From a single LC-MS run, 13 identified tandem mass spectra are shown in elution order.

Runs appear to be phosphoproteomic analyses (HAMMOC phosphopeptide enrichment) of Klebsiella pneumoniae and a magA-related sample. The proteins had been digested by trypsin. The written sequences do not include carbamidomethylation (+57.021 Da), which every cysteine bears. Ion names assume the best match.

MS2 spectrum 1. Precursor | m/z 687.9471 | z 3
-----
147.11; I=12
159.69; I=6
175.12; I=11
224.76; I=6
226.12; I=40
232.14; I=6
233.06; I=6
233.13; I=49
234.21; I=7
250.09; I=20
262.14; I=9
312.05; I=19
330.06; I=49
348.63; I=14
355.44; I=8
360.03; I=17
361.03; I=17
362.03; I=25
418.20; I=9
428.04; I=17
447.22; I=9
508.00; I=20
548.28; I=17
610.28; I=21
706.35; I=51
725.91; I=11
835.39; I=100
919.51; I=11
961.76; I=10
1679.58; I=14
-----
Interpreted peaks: 147.11 = y1, 226.12 = internal GAP, 262.14 = y2, 418.20 = y7++, 447.22 = y4, 610.28 = y5, 835.39 = y7
Match: YCHM[+15.9949]ACPYGAPQYNADK (fairly high, 90%)
Modified residues: oxidation on M4 | Error: +0.8 ppm | Explained intensity: 33% | Bonds covered: 5 of 16 | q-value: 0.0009 | Neutral mass: 2060.819 Da | Order not fixed by the main ion series: Y1-A10, P11-Q12, N14-A15

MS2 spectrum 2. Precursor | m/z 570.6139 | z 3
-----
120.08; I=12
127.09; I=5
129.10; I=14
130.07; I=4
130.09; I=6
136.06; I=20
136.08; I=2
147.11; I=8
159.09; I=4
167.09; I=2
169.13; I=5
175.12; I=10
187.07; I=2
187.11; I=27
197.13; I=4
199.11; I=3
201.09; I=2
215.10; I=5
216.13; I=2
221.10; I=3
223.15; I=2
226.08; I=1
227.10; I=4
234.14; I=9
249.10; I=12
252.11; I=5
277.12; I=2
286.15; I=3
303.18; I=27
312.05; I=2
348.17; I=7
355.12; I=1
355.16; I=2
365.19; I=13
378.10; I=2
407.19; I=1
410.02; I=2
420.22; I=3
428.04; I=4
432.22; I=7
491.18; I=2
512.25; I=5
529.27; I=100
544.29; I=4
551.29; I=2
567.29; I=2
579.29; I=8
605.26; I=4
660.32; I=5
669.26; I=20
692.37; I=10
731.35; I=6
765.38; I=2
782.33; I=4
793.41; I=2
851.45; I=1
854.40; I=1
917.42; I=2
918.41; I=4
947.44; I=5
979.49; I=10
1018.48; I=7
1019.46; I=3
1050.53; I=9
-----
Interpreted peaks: 175.12 = y1, 187.07 = internal GE, 187.11 = a2, 199.11 = internal PE-CO, 201.09 = internal EA, 215.10 = b2, 227.10 = internal PE, 252.11 = internal NH, 286.15 = y2-NH3, 303.18 = y2, 355.16 = internal PEQ, 365.19 = internal INH, 432.22 = y3, 512.25 = y4-NH3, 529.27 = y4, 551.29 = a5, 579.29 = b5, 660.32 = y5, 692.37 = b6, 731.35 = y6, 793.41 = b7, 917.42 = y8, 979.49 = b9, 1050.53 = b10
Match: DVINHLTGEAMPEQR (high, 99%)
Modified residues: none | Error: -0.2 ppm | Explained intensity: 58% | Bonds covered: 10 of 14 | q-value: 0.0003 | Neutral mass: 1708.820 Da | Order not fixed by the main ion series: D1-V2, I3-H5, G8-E9

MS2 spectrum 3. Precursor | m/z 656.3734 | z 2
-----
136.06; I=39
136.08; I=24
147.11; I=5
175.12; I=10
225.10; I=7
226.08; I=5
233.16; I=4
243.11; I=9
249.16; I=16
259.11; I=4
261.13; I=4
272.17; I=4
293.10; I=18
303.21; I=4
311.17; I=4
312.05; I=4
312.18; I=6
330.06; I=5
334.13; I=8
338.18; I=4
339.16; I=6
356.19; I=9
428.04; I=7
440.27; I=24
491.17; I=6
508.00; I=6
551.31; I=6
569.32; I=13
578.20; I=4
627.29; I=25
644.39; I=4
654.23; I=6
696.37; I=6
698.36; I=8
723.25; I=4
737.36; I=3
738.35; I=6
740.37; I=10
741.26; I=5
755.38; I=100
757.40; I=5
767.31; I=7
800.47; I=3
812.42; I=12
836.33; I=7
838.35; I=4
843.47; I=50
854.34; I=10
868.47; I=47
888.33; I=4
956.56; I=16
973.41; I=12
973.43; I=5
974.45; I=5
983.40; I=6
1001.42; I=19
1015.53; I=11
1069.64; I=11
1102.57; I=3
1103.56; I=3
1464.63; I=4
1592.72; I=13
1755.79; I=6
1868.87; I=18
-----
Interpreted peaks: 175.12 = y1, 225.10 = b2-H2O, 226.08 = b2-NH3, 243.11 = b2, 338.18 = b3-H2O, 339.16 = b3-NH3, 356.19 = b3, 843.47 = y8, 956.56 = y9, 1069.64 = y10
Match: QNLISVNSPIAR (fairly high, 90%)
Modified residues: none | Error: +1.2 ppm | Explained intensity: 18% | Bonds covered: 4 of 11 | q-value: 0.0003 | Neutral mass: 1310.732 Da | Order not fixed by the main ion series: Q1-N2, S5-A11

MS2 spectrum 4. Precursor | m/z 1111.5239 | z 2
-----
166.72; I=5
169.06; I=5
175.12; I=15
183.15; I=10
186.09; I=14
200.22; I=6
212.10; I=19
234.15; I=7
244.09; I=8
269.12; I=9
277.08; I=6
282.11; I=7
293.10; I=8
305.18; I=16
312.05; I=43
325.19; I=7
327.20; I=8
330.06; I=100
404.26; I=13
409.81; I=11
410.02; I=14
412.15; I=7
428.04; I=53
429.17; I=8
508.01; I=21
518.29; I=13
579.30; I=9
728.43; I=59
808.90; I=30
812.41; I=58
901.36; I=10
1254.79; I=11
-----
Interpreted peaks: 169.06 = b2-NH3, 186.09 = b2, 234.15 = y2, 244.09 = internal AGD, 305.18 = y3, 325.19 = internal PIN, 327.20 = internal INV, 404.26 = y4, 412.15 = b5-NH3, 429.17 = b5, 518.29 = y5, 728.43 = y7
Match: NAGDAIM[+15.9949]EVYDGNQPINVASK (fairly high, 90%)
Modified residues: oxidation on M7 | Error: +0.5 ppm | Explained intensity: 27% | Bonds covered: 7 of 20 | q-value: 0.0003 | Neutral mass: 2221.033 Da | Order not fixed by the main ion series: N1-A2, G3-A5, I6-Q14, P15-I16, S20-K21

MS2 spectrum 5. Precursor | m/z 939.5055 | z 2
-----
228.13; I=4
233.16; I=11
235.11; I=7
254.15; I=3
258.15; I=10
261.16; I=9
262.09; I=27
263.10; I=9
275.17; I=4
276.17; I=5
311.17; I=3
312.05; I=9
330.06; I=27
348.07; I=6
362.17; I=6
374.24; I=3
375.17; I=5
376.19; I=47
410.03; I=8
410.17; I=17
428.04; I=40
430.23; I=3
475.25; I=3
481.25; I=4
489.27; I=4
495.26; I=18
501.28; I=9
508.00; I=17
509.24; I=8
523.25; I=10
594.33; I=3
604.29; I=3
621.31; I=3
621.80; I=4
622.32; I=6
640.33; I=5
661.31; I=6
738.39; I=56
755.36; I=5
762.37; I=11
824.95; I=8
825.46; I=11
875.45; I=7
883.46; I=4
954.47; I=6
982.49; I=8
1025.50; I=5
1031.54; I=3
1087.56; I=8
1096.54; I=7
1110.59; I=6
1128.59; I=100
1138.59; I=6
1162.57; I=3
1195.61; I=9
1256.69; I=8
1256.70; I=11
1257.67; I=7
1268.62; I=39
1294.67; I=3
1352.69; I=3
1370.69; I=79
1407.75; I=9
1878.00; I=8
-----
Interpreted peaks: 233.16 = a2, 254.15 = internal PGV, 258.15 = y2-NH3, 261.16 = b2, 275.17 = y2, 362.17 = internal DFV, 374.24 = y3, 376.19 = b3, 410.17 = internal FDF, 489.27 = y4, 495.26 = a4, 509.24 = internal FDFV, 523.25 = b4, 594.33 = a5, 604.29 = y5, 622.32 = b5, 661.31 = y6, 762.37 = y7, 875.45 = y8, 1031.54 = y10, 1110.59 = y11-H2O, 1128.59 = y11, 1256.69 = y12, 1256.70 = b12-H2O, 1878.00 = precursor
Match: IFDFVKPGVITGDDVQK (high, 99%)
Modified residues: none | Error: +1.6 ppm | Explained intensity: 40% | Bonds covered: 13 of 16 | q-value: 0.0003 | Neutral mass: 1876.996 Da | Order not fixed by the main ion series: I1-F2, G8-V9, Q16-K17

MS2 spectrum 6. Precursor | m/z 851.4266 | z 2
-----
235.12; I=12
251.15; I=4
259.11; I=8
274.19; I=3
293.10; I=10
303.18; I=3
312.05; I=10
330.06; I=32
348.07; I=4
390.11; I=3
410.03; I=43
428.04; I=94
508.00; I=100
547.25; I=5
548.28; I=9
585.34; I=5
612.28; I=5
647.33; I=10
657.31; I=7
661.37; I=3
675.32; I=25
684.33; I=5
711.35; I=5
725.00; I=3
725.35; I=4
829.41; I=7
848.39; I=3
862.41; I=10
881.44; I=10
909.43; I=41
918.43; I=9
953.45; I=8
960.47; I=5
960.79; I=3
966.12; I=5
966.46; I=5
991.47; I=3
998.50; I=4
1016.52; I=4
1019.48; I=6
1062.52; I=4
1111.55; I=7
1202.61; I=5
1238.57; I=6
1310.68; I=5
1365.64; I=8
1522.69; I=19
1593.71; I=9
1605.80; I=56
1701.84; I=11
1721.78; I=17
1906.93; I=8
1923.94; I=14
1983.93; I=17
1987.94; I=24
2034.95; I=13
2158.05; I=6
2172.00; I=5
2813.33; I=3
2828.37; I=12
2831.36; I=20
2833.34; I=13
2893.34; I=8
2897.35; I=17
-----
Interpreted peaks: 303.18 = y2, 547.25 = y4, 1016.52 = y8, 1202.61 = y9, 1701.84 = precursor
Match: DLAEAWEVLKDEQR (fairly high, 90%)
Modified residues: none | Error: +1.0 ppm | Explained intensity: 3% | Bonds covered: 4 of 13 | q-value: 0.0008 | Neutral mass: 1700.839 Da | Order not fixed by the main ion series: D1-A5, E7-K10, D11-E12, Q13-R14

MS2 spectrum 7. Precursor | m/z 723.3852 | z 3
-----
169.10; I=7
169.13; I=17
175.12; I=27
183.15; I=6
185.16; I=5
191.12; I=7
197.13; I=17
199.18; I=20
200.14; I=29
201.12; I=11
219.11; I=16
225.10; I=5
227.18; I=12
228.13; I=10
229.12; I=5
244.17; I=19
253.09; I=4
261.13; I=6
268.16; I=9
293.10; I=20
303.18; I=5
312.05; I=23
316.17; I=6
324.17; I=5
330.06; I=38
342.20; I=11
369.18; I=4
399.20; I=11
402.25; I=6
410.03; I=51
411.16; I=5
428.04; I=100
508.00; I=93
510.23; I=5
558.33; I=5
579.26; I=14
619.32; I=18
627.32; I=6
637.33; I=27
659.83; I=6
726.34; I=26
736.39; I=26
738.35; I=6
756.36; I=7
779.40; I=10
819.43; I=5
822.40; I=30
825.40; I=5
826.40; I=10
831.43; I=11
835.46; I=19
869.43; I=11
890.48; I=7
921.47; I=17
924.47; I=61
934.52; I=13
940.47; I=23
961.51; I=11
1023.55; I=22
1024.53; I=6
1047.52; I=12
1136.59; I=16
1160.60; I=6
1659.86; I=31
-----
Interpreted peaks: 316.17 = b3, 399.20 = y3, 627.32 = y5, 738.35 = y6-H2O, 756.36 = y6, 819.43 = b8, 869.43 = y7, 890.48 = b9, 940.47 = y8, 961.51 = b10, 1136.59 = y10
Match: FPAIIYGGAAAPVAIELDHDK (fairly high, 90%)
Modified residues: none | Error: +1.1 ppm | Explained intensity: 10% | Bonds covered: 10 of 20 | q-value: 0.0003 | Neutral mass: 2167.134 Da | Order not fixed by the main ion series: F1-A3, I4-G8, P12-V13, L17-D18, H19-K21

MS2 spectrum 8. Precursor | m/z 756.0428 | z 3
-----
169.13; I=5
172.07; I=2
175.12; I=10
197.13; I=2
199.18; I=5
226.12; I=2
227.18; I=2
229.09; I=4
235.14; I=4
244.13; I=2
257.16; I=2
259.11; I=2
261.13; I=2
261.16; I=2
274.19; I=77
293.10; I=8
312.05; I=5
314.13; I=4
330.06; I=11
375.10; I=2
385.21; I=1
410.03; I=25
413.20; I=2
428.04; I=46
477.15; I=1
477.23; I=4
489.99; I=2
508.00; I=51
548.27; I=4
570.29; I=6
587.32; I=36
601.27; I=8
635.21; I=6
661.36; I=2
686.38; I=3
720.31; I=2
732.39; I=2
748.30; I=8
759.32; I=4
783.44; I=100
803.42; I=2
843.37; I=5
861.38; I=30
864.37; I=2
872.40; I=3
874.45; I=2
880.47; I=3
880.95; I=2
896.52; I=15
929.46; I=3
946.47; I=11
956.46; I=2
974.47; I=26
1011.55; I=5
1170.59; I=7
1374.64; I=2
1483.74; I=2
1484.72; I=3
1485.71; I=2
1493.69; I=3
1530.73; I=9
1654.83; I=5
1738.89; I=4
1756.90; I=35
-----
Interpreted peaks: 172.07 = b2, 229.09 = b3, 244.13 = y2-NH3, 261.16 = y2, 477.23 = y4, 548.27 = y5, 661.36 = y6, 732.39 = y7, 803.42 = y8, 874.45 = y9, 1374.64 = b14-H2O
Match: NGGVNSGFM[+15.9949]IAQVTAAALASENK (fairly high, 90%)
Modified residues: oxidation on M9 | Error: +0.3 ppm | Explained intensity: 4% | Bonds covered: 9 of 22 | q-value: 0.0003 | Neutral mass: 2265.107 Da | Order not fixed by the main ion series: N1-G2, V4-T14, S20-E21, N22-K23

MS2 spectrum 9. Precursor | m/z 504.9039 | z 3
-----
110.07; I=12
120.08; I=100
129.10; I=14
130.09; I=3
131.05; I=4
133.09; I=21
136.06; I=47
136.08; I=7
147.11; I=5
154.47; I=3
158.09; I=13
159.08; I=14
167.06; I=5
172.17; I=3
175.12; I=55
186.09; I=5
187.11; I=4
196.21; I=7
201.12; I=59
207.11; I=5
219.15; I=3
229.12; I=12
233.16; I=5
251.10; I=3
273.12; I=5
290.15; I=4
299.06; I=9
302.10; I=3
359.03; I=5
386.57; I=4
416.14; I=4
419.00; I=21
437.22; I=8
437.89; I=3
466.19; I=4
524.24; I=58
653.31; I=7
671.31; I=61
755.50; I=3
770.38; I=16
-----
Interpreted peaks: 120.08 = F immonium, 158.09 = y1-NH3, 175.12 = y1, 186.09 = internal NA, 201.12 = a2, 229.12 = b2, 273.12 = y2-NH3, 290.15 = y2, 416.14 = internal NADD, 437.22 = y3, 524.24 = y4, 653.31 = y5-H2O, 671.31 = y5, 770.38 = y6
Match: DLNADDVVFSFDR (high, 99%)
Modified residues: none | Error: +0.4 ppm | Explained intensity: 65% | Bonds covered: 7 of 12 | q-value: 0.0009 | Neutral mass: 1511.690 Da | Order not fixed by the main ion series: D1-L2, N3-V7

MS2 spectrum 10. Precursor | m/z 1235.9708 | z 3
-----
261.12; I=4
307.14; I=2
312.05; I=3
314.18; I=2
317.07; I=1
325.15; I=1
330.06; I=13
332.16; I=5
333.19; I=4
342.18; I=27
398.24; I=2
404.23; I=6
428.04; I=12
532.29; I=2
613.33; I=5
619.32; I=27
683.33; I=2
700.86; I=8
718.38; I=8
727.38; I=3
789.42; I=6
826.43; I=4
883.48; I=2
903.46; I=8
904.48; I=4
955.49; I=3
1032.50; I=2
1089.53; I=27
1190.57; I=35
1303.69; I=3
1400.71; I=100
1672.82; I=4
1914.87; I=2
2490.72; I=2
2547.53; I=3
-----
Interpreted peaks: 261.12 = internal PY, 314.18 = a3, 325.15 = b3-NH3, 332.16 = internal APY, 333.19 = y3, 342.18 = b3, 398.24 = internal ALNV, 404.23 = y4, 532.29 = y5, 613.33 = internal PAPYAL, 619.32 = y6, 700.86 = y14++, 718.38 = y7, 789.42 = y8, 903.46 = y9, 1032.50 = y10, 1089.53 = y11, 1190.57 = y12, 1400.71 = y14, 1672.82 = y17
Match: NNIPAPYALNVGQVLQVGNASGQPITGENAVSQASAR (fairly high, 90%)
Modified residues: none | Error: +0.9 ppm | Explained intensity: 83% | Bonds covered: 13 of 36 | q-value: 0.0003 | Neutral mass: 3704.891 Da | Order not fixed by the main ion series: N1-I3, P4-A20, S21-Q23, P24-I25, S35-R37

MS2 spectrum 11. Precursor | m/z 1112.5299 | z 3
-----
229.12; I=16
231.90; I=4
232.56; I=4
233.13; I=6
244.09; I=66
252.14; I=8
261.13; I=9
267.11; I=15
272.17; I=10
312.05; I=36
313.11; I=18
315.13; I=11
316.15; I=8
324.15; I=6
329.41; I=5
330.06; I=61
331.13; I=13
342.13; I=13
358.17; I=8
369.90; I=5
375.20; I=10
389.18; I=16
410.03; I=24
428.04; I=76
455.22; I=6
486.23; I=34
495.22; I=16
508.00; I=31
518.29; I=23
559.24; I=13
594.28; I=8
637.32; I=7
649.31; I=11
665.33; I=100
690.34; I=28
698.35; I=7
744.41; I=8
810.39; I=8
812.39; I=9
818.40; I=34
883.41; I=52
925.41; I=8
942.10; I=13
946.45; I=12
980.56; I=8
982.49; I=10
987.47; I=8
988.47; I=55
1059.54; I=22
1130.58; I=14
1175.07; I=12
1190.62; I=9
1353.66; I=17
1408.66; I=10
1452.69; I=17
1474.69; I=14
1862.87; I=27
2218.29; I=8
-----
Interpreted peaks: 267.11 = b2, 324.15 = b6-H2O++, 342.13 = internal PDE, 358.17 = internal PPY, 486.23 = internal PPYQ, 495.22 = b4, 518.29 = y4, 594.28 = b5, 665.33 = b6, 690.34 = y6, 818.40 = y7, 883.41 = y15++, 946.45 = y8, 987.47 = y17-NH3++, 988.47 = b9, 1059.54 = y9, 1130.58 = y10, 1408.66 = y12, 1862.87 = y16
Match: HELDVAPPEPPYQPDEIYDALQQGDTLER (high, 99%)
Modified residues: none | Error: +1.5 ppm | Explained intensity: 44% | Bonds covered: 14 of 28 | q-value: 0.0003 | Neutral mass: 3334.568 Da | Order not fixed by the main ion series: H1-E2, L3-D4, P7-E9, P10-Q13, D15-I17, Y18-D19, G24-D25, T26-R29

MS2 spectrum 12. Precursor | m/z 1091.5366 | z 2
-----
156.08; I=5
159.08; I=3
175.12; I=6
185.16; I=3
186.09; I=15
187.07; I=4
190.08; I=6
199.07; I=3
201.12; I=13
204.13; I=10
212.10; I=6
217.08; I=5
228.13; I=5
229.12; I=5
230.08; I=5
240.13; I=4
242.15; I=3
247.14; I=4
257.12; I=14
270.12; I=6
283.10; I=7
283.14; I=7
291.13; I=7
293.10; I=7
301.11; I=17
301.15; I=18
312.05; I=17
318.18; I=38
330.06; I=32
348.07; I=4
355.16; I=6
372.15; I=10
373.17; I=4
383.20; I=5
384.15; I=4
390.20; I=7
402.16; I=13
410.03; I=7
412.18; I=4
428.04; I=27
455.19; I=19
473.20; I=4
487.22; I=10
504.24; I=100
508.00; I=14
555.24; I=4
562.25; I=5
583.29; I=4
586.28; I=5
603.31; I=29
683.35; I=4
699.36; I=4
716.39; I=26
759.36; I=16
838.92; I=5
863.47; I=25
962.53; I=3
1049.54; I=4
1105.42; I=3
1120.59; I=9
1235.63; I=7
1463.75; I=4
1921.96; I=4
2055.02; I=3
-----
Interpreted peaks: 159.08 = internal AS, 186.09 = internal GQ, 187.07 = internal DA, 199.07 = internal TD-H2O, 201.12 = b2, 204.13 = y2, 217.08 = internal TD, 229.12 = internal DL, 247.14 = internal VF, 257.12 = internal GQA, 301.11 = internal DGQ, 301.15 = y3-NH3, 318.18 = y3, 355.16 = b4-H2O, 372.15 = internal DGQA, 373.17 = b4, 402.16 = internal TDGQ, 487.22 = y5-NH3, 504.24 = y5, 555.24 = b6-NH3, 586.28 = y6-NH3, 603.31 = y6, 699.36 = y7-NH3, 716.39 = y7, 863.47 = y8, 962.53 = y9, 1120.59 = y11, 1235.63 = y12, 1463.75 = y14
Match: VTDGQAFDLDASVFLVGENGK (high, 99%)
Modified residues: none | Error: -0.2 ppm | Explained intensity: 60% | Bonds covered: 12 of 20 | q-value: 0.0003 | Neutral mass: 2181.059 Da | Order not fixed by the main ion series: V1-T2, D3-G4, Q5-F7, D8-L9, A11-S12, G17-E18, G20-K21

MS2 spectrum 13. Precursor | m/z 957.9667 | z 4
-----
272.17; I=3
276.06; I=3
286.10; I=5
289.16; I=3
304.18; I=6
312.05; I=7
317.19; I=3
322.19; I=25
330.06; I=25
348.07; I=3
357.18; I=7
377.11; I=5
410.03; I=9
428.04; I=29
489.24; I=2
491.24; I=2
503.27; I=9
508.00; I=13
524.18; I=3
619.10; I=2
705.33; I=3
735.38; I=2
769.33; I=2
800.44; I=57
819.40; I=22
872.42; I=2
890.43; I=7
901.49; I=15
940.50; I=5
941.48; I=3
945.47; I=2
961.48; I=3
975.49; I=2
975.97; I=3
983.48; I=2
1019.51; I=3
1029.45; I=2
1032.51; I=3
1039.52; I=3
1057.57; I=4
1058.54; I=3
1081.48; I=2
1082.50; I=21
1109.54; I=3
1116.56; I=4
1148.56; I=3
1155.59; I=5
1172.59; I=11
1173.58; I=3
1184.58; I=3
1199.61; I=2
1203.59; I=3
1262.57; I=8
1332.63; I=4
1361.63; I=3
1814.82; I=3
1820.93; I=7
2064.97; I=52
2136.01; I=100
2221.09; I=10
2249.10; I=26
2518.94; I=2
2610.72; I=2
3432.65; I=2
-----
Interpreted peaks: 276.06 = internal CD, 304.18 = b3-H2O, 317.19 = y3, 322.19 = b3, 357.18 = internal GTPT, 377.11 = internal TCD, 503.27 = y4, 524.18 = internal FTCD, 735.38 = b13-H2O++, 800.44 = y7, 901.49 = y8, 940.50 = y9-H2O, 941.48 = y9-NH3, 975.49 = b17++, 1057.57 = y10, 1109.54 = b30+++, 1116.56 = b20-NH3++, 1155.59 = y11-NH3, 1172.59 = y11, 1332.63 = y12, 1820.93 = b16, 2064.97 = b18, 2136.01 = b19, 2221.09 = a20, 2249.10 = b20
Match: AIHPQYLAQQISHFADEDAIFTCDVGTPTVWAAR (fairly high, 90%)
Modified residues: only the fixed ones | Error: +0.3 ppm | Explained intensity: 63% | Bonds covered: 13 of 33 | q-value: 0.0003 | Neutral mass: 3827.838 Da | Order not fixed by the main ion series: A1-H3, P4-D16, F21-T22, V25-G26, P28-V30, A32-R34